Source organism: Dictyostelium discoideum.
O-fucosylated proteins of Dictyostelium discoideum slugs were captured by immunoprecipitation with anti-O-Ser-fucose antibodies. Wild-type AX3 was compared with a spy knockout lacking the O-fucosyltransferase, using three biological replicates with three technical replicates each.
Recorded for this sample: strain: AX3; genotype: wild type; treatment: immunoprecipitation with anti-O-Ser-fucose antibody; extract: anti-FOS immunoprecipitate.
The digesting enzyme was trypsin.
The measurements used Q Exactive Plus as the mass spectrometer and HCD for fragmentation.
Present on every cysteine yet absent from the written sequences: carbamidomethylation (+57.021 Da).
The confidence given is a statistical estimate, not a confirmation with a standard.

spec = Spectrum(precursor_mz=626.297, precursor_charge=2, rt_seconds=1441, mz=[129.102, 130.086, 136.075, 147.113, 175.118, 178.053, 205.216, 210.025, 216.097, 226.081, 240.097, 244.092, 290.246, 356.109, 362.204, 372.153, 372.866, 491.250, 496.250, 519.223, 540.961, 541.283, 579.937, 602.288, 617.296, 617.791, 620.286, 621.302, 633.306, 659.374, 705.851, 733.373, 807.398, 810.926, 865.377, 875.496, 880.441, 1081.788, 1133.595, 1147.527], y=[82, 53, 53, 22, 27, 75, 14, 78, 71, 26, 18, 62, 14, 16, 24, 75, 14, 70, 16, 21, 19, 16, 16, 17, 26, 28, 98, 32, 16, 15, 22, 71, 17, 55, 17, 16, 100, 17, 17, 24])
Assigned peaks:
* 147.11 = y1
* 362.20 = y3
* 491.25 = y4
* 620.29 = y5
* 733.37 = y6
* 880.44 = y7
* 244.09 = b2
* 372.15 = b3
* 519.22 = b4
* 129.10 = y1-H2O
* 130.09 = y1-NH3
* 226.08 = b2-H2O
* 216.10 = a2
* 617.30 = parent-H2O++
* 617.79 = parent-NH3++
Interpretation: NEQFLEENTK, 0.99
Chemical formula: C53H82N14O21
Monoisotopic mass: 1250.5779 Da
Bonds covered: 7 of 9
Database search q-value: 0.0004
Protein match: FK506-binding protein 5 (fkbp5, Q54G21)
Residues: 646-655
Taxon: Dictyostelium discoideum
Neutral mass: 1250.579 Da